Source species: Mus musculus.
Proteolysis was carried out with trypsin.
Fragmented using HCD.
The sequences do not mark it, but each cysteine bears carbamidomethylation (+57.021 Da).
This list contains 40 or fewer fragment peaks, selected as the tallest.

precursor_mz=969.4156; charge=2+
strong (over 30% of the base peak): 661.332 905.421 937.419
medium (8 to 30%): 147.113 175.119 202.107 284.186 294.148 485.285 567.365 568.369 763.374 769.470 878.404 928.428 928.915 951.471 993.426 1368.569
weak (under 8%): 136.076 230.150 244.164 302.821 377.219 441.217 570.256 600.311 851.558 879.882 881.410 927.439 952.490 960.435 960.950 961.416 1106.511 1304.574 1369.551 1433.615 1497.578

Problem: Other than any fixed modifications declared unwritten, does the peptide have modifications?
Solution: Yes. Modification entry: oxidation on M10 and oxidation on M14.

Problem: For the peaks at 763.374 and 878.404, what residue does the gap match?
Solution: Here the gap is 115.030, a match for aspartate (D) with its residue mass of 115.027.

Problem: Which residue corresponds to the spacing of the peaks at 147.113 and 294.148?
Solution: Subtraction gives 147.035, which matches the residue mass of methionine (M) with oxidation (147.035).

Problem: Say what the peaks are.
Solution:
- 136.08: imm. Y
- 147.11: y1
- 230.15: y2-CH4SO
- 294.15: y2
- 377.22: y3-CH4SO
- 441.22: y3
- 485.29: internal-RSQL
- 570.26: y4
- 600.31: b5
- 763.37: b6
- 878.40: b7
- 881.41: y7-CH4SO
- 937.42: prec-CH4SO^2
- 993.43: b8
- 1106.51: b9
- 1304.57: b11-CH4SO
- 1368.57: b11
- 1433.62: b12-CH4SO

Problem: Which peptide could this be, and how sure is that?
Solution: DRSQLYDDLM[Oxidation]DEFM[Oxidation]K
Confidence in the match: 99%
Lower-ranked matches: none close

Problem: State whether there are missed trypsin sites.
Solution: The number of missed sites is 1: after R2.

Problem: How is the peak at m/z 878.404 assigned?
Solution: For m/z 878.404, the assignment is b7: the first 7 residues (DRSQLYD), charge 1+.

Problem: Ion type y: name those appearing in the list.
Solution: y1, y2, y3 and y4.

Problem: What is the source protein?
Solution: NAD-dependent malic enzyme, mitochondrial (Me2, Q99KE1), residues 226 to 240.